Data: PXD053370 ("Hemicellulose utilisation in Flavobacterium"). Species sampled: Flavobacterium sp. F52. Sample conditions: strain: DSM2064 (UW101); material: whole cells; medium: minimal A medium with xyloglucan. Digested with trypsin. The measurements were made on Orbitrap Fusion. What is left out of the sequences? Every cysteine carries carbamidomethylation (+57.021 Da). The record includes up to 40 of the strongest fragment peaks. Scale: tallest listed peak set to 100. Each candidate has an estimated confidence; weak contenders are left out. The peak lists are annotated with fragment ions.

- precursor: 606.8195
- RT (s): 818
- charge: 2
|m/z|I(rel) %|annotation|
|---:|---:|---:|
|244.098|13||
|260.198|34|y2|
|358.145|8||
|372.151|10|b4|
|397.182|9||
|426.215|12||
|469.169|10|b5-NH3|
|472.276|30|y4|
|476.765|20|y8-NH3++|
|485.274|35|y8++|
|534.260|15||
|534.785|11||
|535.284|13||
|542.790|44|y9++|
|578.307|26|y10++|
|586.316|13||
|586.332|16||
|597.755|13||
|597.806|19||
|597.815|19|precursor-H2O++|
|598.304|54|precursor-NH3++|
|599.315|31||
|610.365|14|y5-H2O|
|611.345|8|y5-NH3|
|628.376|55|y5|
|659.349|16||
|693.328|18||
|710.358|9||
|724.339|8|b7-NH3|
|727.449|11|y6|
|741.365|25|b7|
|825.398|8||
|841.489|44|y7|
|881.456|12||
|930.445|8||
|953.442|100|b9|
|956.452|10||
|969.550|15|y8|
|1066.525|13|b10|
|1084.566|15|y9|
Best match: GADQNVRPDLK [99%]
Formula: C50H85N17O18
Precursor error: -1.2 ppm
Matched intensity: 70%
Bond coverage: 9 of 10
Precursor neutral mass: 1211.624 Da